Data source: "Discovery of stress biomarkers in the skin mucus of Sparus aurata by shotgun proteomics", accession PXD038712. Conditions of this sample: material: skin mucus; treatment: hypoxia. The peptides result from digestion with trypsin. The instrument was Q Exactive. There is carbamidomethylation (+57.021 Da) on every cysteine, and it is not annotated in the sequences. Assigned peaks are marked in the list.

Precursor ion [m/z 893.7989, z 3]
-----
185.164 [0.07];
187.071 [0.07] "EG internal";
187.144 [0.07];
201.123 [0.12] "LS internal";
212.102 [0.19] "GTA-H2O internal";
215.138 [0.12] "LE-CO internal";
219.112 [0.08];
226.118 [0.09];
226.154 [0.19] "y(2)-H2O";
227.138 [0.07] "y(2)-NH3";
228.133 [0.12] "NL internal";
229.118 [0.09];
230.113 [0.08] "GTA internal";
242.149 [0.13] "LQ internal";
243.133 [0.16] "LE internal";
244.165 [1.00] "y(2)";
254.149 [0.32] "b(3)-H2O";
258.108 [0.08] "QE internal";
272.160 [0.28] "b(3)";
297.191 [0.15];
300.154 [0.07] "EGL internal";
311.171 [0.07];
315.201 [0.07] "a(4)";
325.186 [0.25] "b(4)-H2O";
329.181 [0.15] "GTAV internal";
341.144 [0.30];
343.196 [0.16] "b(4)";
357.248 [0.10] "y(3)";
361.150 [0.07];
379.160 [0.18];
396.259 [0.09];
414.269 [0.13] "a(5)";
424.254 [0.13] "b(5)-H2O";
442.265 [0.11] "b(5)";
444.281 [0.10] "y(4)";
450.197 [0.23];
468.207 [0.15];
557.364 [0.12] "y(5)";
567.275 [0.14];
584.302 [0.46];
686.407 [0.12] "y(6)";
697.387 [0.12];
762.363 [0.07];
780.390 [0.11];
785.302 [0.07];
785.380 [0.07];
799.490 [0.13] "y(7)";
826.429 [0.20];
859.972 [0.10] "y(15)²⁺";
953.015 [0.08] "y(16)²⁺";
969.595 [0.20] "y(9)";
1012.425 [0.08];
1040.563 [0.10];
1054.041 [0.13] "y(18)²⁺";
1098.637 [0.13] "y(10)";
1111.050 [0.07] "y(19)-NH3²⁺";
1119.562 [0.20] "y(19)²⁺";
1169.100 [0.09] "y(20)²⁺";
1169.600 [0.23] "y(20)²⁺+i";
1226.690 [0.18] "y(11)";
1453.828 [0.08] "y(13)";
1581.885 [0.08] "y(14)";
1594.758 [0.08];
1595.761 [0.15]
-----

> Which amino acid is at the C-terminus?
K = lysine.

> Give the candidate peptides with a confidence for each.
LGTAVMSDWHQNLQEGLLELSLPK
Conf.: confident